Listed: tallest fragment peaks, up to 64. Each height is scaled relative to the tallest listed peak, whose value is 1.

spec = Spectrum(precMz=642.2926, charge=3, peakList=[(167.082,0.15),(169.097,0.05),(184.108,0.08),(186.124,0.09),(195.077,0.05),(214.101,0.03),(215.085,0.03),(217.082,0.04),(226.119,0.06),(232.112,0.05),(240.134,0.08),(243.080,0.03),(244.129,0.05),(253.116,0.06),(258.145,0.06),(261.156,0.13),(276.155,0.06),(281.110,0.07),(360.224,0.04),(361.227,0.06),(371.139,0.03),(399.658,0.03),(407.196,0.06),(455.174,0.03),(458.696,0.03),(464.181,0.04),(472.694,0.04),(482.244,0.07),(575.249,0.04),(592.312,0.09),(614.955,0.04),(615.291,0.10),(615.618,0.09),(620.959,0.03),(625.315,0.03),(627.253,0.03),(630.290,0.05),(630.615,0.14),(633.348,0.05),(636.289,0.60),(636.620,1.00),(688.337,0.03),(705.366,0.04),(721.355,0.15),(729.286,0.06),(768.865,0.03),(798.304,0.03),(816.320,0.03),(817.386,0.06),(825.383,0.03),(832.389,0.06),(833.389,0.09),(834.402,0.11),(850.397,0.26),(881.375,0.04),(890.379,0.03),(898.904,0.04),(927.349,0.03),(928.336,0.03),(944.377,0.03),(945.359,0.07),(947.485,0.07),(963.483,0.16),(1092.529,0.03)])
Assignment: QMEKDNSELEEK[Carbamidomethyl]MEK, probability 0.90
Mods: carbamidomethylation on K12
Precursor mass error: +0.3 ppm
Bonds covered: 10 of 14
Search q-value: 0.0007
Protein: DNA repair protein RAD50 (RAD50, Q92878)
Organism: Homo sapiens
Neutral mass: 1923.856 Da
Stretches of unproven order: K4-S7, E14-K15
Annotation: y2+ (276.16) | y3+ (407.20) | y4+ (592.31) | y5+ (721.36) | y6+ (850.40) | y7+ (963.48) | y7++ (482.24) | y8+ (1092.53) | y12++ (768.87) | y13++ (833.39) | y14++ (898.90) | y2-H2O+ (258.15) | y6-H2O+ (832.39) | b2-NH3+ (243.08) | b3-H2O+ (371.14) | b6-NH3+ (729.29) | b7-NH3+ (816.32) | b8-H2O+ (944.38) | b8-NH3+ (945.36) | b8-H2O++ (472.69) | b14-NH3++ (881.38) | a2+ (232.11) | precursor-H2O+++ (636.29) | precursor-NH3+++ (636.62) | int(SE) (217.08) | int(KD) (244.13) | int(EEK[Carbamidomethyl]M) (575.25)

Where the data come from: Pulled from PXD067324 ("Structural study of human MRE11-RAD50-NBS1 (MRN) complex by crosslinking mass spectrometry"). Organism: Homo sapiens. MRN (Expi293F) with 80 bp dsDNA, ATP and ATM crosslinked with BS3, SDS-PAGE, in-gel trypsin digestion, C18 StageTips; EASY-nLC 1200 55 cm C18 column, Orbitrap Exploris 480 DDA top10, stepped HCD; xiSEARCH crosslink search. Sample details: material: purified recombinant MRN complex with ATM and DNA; strain: Expi293F (expression host); treatment: BS3 crosslinking with 80 bp dsDNA, ATP and ATM; extract: in-gel trypsin digest. The digestion used trypsin. Acquired on Orbitrap Exploris 480. Fragment peaks have been charge-reduced to 1+ wherever their charge could be determined.